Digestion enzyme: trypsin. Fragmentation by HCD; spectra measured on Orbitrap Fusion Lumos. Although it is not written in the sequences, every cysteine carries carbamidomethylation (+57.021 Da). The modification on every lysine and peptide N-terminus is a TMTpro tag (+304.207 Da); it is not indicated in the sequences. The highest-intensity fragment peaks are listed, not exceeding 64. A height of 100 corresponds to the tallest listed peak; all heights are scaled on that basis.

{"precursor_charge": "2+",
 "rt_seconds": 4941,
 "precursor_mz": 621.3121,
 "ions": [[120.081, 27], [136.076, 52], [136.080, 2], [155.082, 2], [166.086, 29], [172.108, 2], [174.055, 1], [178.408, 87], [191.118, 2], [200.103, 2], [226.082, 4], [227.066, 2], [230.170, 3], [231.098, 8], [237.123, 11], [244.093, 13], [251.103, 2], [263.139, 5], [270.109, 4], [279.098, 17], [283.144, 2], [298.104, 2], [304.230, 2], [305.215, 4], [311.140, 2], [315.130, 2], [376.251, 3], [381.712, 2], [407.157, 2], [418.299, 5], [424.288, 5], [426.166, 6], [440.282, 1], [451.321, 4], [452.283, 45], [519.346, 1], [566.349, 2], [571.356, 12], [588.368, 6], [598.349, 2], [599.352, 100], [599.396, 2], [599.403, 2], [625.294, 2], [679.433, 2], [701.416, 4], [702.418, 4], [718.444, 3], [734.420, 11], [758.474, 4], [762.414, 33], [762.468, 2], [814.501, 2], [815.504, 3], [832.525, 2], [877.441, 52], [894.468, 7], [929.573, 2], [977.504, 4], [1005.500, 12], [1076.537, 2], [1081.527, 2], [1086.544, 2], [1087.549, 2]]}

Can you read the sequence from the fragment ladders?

Converting the precursor at m/z 621.3121 (2+) to neutral mass gives 1240.610 Da.

b series, N-terminal end first, starting from the mass of a proton (1.007):
b1 452.283: +451.276 = F with the terminal +304.21
b2 599.352: +147.069 = F
b3 762.414: +163.062 = Y
b4 877.441: +115.027 = D
b5 1005.500: +128.059 = Q
b6 1076.537: +71.037 = A
From: last b ion; to: whole peptide (MH+ - H2O); difference: 147.07 = F

The peptide comes out as FFYDQAF, calculated mass 1240.609 Da.

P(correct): 95%
Annotated peaks: 599.352 [b2] | 136.076 [Imm-Y] | 877.441 [b4] | 452.283 [b1] | 762.414 [b3] | 166.086 [y1] | 120.081 [Imm-F] | 279.098 [internal YD] | 244.093 [internal DQ] | 571.356 [a2] | 1005.500 [b5] | 237.123 [y2] | 734.420 [a3] | 426.166 [internal FYD] | 424.288 [a1] | 305.215 [tag ion] | 977.504 [a5] | 283.144 [internal FY-CO] | 311.140 [internal FY] | 251.103 [internal YD-CO] | 172.108 [internal QA-CO] | 407.157 [internal YDQ] | 200.103 [internal QA] | 1076.537 [b6] | 315.130 [internal DQA]